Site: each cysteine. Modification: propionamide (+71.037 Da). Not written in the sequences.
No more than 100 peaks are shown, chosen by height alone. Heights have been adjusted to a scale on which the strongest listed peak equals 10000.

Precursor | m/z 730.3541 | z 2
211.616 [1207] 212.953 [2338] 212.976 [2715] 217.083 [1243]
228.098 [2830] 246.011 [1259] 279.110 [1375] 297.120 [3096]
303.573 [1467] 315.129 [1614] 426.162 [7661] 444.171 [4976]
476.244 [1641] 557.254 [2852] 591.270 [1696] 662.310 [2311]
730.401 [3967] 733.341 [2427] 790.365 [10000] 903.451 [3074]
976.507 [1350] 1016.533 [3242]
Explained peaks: 790.365 y8, 426.162 b4-H2O, 444.171 b4, 1016.533 y10, 297.120 b3-H2O, 903.451 y9, 557.254 b5, 228.098 b2, 733.341 y7, 662.310 y6, 591.270 y5, 476.244 y4, 315.129 b3, 217.083 SE internal
Top hit: [Formyl]-AQSELLGAADEATR
Chance of being right: 90%
Molecular formula: C59H98N18O25 | Calculated monoisotopic mass: 1458.6951 Da | Share of listed intensity explained: 76% | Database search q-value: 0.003 | Protein: ATP synthase F(1) complex subunit delta, mitochondrial (ATP5F1D, P05630) | Residues: 137-150 | Taxon: Bos taurus | Order not shown by the fragments: A1-Q2, E11-R14

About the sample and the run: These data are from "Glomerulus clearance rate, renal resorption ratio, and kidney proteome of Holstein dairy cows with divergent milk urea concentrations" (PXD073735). Sample from Bos taurus. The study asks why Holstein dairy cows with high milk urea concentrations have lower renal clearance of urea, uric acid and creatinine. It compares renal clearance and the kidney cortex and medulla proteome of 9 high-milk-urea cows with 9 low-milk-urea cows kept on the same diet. Sample conditions: strain: German Holstein; material: kidney cortex and medulla; medium: total mixed ration, 15% crude protein. Digestion was done with trypsin. Source instrument: Q Exactive HF.